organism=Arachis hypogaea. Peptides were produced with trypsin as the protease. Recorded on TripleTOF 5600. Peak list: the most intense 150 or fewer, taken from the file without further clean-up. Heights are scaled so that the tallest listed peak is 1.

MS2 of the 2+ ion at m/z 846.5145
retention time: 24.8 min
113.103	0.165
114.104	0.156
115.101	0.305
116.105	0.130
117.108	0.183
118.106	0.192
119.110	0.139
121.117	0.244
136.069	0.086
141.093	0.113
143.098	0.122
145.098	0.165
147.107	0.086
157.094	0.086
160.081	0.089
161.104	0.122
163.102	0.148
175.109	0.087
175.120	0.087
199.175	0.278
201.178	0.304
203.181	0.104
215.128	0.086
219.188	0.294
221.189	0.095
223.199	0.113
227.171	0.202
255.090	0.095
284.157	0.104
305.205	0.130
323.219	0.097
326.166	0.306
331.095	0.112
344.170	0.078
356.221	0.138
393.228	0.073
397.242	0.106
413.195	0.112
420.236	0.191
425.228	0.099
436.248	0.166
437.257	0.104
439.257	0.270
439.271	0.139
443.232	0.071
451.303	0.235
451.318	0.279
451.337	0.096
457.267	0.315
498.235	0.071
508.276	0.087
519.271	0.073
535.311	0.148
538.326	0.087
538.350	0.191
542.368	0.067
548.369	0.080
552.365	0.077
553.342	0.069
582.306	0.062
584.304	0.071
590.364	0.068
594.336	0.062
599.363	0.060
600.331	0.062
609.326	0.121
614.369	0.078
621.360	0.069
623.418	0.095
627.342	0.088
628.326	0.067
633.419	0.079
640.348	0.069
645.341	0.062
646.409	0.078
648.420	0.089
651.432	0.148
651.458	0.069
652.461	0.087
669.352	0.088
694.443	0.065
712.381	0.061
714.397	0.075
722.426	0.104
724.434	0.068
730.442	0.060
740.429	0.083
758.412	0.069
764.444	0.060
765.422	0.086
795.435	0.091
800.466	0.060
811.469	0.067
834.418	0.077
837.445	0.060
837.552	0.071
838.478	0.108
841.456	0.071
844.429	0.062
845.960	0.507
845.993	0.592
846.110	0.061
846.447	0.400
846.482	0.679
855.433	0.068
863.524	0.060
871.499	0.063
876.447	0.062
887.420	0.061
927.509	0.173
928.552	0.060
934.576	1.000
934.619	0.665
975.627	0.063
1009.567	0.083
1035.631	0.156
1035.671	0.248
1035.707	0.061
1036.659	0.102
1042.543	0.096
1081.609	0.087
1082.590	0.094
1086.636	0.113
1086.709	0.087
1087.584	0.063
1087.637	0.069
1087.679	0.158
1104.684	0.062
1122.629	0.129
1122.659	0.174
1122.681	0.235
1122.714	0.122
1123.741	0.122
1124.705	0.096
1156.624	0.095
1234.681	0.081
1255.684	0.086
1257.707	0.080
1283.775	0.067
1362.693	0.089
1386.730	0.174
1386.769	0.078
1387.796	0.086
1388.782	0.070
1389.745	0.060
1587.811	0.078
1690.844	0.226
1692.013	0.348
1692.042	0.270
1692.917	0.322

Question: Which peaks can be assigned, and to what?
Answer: y1 +K[+304.2054] = 451.318; y2 +S = 538.350; y3 +L = 651.432; y6 +PSV = 934.576; y7 +T = 1035.631; y8 +S = 1122.659; b2 +LI = 227.171; b3 +E = 356.221; b4 +T = 457.267; b7 +LST = 758.412; y3-H2O = 633.419; b4-H2O = 439.257; b7-H2O = 740.429; precursor = 1692.013; int. PSV = 284.157; int. PSVL = 397.242; reporter = 113.103; reporter = 114.104; reporter = 115.101; reporter = 116.105; reporter = 117.108; reporter = 118.106; reporter = 119.110; reporter = 121.117

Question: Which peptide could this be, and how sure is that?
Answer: {"LIETLSTPSVLSK[+304.2054]": "99%"}